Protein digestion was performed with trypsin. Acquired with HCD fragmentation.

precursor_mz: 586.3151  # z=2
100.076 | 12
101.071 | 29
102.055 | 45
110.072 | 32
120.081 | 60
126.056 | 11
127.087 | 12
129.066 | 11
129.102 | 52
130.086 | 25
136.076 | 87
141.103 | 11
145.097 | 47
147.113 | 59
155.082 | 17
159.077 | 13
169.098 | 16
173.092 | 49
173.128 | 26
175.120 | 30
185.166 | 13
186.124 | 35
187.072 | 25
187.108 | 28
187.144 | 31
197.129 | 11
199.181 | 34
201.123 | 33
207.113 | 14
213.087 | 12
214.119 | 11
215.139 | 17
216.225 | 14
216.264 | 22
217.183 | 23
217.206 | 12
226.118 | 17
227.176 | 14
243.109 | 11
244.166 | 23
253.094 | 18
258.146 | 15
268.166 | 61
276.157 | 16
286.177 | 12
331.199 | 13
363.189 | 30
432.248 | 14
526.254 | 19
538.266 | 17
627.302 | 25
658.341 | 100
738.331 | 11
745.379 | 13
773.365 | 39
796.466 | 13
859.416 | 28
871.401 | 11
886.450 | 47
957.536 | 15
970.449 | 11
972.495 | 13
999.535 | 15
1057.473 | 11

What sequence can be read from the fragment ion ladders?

The precursor ion at m/z 586.3151 carries charge 2+, so its neutral mass is 1170.616 Da.

y ions: C-terminus first, starting mass water plus a proton (19.018):
y1 147.113: +128.095 = K
y2 244.166: +97.053 = P
y3 331.199: +87.033 = S
y4 432.248: +101.049 = T
y6 658.341: +226.093 = a gap that may be E + P (this step gives no order)
y7 773.365: +115.024 = D
y8 886.450: +113.085 = L/I
y9 999.535: +113.085 = L/I
MH+ minus the last y ion: 172.09 = a gap that may be A + T (this step gives no order)

b ladder as read from the N-terminus, with a proton (1.007) as the base:
b2 173.092: +172.085 = a gap that may be A + T (this step gives no order)
b3 286.177: +113.085 = L/I

Reading, N- to C-terminus: [172.085 Da]LLD[226.093 Da]TSPK (unresolved stretches are given as masses). L is written for L/I.

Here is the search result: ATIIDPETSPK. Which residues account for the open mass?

The gap of 172.085 is AT, calculated 172.085.
The gap of 226.093 is PE, calculated 226.095.
Calculated mass 1170.613 Da; observed 1170.616 Da.

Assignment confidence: near certain, 99%
Matched peaks:
  102.055 Imm-E
  129.102 y1-H2O
  130.086 y1-NH3
  145.097 a2
  147.113 y1
  155.082 b2-H2O
  173.092 b2
  244.166 y2
  268.166 b3-H2O
  286.177 b3
  331.199 y3
  432.248 y4
  658.341 y6
  773.365 y7
  886.450 y8
  999.535 y9